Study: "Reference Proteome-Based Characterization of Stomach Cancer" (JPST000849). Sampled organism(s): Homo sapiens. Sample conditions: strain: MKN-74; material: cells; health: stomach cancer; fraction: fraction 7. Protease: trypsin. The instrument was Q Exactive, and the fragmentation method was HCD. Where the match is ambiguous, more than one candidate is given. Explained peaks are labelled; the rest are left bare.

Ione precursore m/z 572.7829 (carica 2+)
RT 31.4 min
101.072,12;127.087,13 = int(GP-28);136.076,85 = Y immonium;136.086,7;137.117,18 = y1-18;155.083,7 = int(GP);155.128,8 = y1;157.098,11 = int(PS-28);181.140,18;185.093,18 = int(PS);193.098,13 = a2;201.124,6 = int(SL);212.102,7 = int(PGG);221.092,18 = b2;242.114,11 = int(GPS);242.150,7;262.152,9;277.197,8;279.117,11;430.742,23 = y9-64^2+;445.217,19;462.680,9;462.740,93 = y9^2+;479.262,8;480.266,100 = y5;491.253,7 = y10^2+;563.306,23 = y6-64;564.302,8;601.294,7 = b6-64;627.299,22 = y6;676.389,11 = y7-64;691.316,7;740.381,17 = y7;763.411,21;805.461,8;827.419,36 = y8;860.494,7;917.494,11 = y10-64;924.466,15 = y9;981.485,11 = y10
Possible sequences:
* YGPSLM[+15.9949]PGGNK[+8.0142]	99%
PTMs: oxidation on M6 and a heavy SILAC label on K11 | Precursor mass error: +3.4 ppm | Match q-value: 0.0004 | From protein: 6-phosphogluconate dehydrogenase, decarboxylating (PGD, P52209) | Residues: 137-147 | Neutral mass: 1143.551 Da